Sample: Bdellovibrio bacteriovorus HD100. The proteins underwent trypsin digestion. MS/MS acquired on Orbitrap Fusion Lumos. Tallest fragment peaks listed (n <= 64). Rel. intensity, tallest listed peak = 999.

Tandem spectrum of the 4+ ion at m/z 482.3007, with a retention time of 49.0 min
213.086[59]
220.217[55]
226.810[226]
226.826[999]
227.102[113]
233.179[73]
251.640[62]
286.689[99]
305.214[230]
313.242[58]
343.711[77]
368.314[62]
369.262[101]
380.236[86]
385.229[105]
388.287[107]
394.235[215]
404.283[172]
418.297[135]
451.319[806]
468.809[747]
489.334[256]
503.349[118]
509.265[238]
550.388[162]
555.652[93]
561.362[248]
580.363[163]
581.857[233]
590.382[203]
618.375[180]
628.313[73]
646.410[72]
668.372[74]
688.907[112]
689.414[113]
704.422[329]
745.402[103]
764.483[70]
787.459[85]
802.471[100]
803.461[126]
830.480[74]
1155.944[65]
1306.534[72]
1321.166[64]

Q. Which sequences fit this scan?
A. (tmtpro)-K(tmtpro)AQPEVDVK(tmtpro)
ID confidence: very strong, 98%

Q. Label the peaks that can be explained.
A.
ion	m/z
tag ion	305.214
b1 2+	369.262
y1	451.319
b3 2+	468.809
y2	550.388
b5 2+	581.857
b7 2+	688.907
b7 2+ iso1	689.414
y4	764.483

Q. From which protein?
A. Uncharacterized protein (Bd0739, Q6MPV1), residues 224 to 232.

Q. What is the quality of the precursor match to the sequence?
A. The m/z calculates to 482.3015, so the error is -1.6 ppm.